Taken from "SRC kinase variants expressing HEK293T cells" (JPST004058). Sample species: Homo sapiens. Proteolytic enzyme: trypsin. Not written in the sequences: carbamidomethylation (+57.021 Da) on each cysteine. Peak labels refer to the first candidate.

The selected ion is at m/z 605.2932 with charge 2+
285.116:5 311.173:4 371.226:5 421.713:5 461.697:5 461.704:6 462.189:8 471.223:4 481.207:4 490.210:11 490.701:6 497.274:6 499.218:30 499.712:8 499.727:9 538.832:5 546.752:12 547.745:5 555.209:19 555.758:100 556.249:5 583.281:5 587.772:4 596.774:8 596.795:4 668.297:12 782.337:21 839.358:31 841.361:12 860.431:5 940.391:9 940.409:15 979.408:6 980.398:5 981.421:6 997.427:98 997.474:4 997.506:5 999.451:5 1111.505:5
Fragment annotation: y3 +Y(ph)HR at 555.21, y4 +L at 668.30, y5 +N at 782.34, y6 +G at 839.36, y7 +T at 940.41, y8 +G at 997.43, y8 2+ at 499.22, y9 2+ +L at 555.76, b4 at 371.23, y7-H2O 2+ at 461.70, y7-NH3 2+ at 462.19, y8-H2O at 979.41, y8-NH3 at 980.40, y8-H2O 2+ at 490.21, y8-NH3 2+ at 490.70, y9-H2O 2+ at 546.75
Best hit: VLGTGNLY(ph)HR
Match confidence: 99%
Modifications: phosphorylation on Y8 | Formula: C50H81N16O17P | Mass error: +1.3 ppm | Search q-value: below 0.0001 | From protein: Kinesin-like protein KIF14 (KIF14, Q15058) | Precursor neutral mass: 1208.572 Da | Residues the ladder does not order: Y8-R10